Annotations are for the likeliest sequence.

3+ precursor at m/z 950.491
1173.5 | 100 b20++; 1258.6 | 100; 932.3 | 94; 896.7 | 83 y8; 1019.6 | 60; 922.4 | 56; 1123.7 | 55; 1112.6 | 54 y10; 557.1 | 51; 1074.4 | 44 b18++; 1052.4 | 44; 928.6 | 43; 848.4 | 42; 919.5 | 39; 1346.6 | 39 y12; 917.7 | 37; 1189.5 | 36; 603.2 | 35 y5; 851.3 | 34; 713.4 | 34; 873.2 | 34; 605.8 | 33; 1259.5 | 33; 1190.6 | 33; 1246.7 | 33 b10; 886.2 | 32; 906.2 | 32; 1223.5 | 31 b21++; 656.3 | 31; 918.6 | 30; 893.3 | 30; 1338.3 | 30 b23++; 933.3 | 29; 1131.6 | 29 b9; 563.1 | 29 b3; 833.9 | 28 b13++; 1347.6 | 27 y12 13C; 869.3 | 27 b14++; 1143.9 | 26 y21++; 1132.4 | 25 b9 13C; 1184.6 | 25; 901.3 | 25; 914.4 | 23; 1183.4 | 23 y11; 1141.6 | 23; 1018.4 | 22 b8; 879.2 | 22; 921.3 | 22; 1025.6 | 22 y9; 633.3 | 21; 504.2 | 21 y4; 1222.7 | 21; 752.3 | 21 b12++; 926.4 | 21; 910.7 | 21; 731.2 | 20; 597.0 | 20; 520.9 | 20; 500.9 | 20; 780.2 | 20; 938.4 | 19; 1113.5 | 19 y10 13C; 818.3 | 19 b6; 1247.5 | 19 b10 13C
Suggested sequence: [TMT6plex]-VYAPASSLLDQQ[Deamidated]YASEGHVVVTER
Probability: 0.50
Alternative assignments: [TMT6plex]-VYAPASSLLDQ[Deamidated]QYASEGHVVVTER 0.35; [TMT6plex]-VYAPASSLLDQQYASEGHVVVTER picked at isotope +1 0.05
Precursor neutral mass: 2848.451 Da

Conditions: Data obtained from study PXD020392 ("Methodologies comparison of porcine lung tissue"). Sample organism: Sus scrofa domesticus. Sample conditions: material: lung tissue; tmt mix: control and hydrogen sulfide inhalation lung samples; fraction: fraction 4. The proteins underwent trypsin digestion. Peptides were fragmented with CID and the spectra were recorded on Orbitrap Fusion Lumos. Fragments were measured at unit resolution, so match them within 0.5 m/z.